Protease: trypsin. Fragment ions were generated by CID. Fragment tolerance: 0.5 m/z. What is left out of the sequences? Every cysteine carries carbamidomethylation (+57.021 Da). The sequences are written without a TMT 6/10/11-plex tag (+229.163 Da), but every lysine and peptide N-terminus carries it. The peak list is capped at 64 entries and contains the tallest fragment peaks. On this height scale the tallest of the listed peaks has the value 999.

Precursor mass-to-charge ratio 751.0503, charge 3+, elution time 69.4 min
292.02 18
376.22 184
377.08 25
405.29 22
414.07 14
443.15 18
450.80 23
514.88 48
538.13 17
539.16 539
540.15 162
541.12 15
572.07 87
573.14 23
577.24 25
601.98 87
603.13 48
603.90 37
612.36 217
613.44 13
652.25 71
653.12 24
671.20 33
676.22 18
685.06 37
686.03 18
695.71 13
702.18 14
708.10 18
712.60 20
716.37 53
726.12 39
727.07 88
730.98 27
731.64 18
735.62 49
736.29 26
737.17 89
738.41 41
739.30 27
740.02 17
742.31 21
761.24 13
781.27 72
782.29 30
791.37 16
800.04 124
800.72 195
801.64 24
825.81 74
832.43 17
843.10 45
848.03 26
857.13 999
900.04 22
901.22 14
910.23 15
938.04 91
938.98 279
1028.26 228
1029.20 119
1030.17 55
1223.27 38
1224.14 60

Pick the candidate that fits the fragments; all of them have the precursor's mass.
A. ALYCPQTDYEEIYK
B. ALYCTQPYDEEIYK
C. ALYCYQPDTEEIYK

C
b and y ions matched in the spectrum: 8 for A, 8 for B and 13 for C.

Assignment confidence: 0.99
Peaks accounted for: 376.22 is y1, 377.08 is y1 13C, 539.16 is y2, 540.15 is y2 13C, 577.24 is b3, 612.36 is y8++, 652.25 is y3, 653.12 is y3 13C, 671.20 is b9++, 727.07 is b10-H2O++ or b10-NH3++, 735.62 is b10++, 737.17 is b4, 781.27 is y4, 782.29 is y4 13C, 800.72 is b11++, 857.13 is b12++, 938.04 is b13++, 1028.26 is b6, 1029.20 is b6 13C